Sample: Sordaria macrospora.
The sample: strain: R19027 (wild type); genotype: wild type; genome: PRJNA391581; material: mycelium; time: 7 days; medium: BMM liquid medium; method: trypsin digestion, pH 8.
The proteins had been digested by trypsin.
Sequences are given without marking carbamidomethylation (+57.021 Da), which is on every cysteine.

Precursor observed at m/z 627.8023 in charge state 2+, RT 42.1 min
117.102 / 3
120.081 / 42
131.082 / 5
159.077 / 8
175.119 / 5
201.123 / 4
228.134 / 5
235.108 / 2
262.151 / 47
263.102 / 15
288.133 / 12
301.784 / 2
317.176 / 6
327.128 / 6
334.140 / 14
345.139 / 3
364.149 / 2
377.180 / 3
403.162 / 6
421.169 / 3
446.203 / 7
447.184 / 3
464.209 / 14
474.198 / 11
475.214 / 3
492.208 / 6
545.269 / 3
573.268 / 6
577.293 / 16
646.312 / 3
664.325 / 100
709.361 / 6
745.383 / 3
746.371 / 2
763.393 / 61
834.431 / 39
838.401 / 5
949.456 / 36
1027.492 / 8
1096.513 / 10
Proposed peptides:
1) GTFDAVSLSDSR (99%)
PTMs: none
Explained intensity: 89%
Cleavages seen: 10 of 11
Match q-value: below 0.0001
From protein: Protein-lysine N-methyltransferase EFM4 (EFM4, A0A8S8ZIY3)
Taxon: Sordaria macrospora
Annotated peaks: 120.08 -> imm. F, 131.08 -> a2, 159.08 -> b2, 175.12 -> y1, 201.12 -> int. SL, 235.11 -> int. FD-CO, 262.15 -> y2, 263.10 -> int. FD, 288.13 -> b3-H2O, 334.14 -> int. FDA, 364.15 -> int. TFD, 377.18 -> y3, 403.16 -> b4-H2O, 421.17 -> b4, 446.20 -> y4-H2O, 447.18 -> y4-NH3, 464.21 -> y4, 474.20 -> b5-H2O, 492.21 -> b5, 573.27 -> b6-H2O, 577.29 -> y5, 646.31 -> y6-H2O, 664.33 -> y6, 745.38 -> y7-H2O, 746.37 -> y7-NH3, 763.39 -> y7, 834.43 -> y8, 949.46 -> y9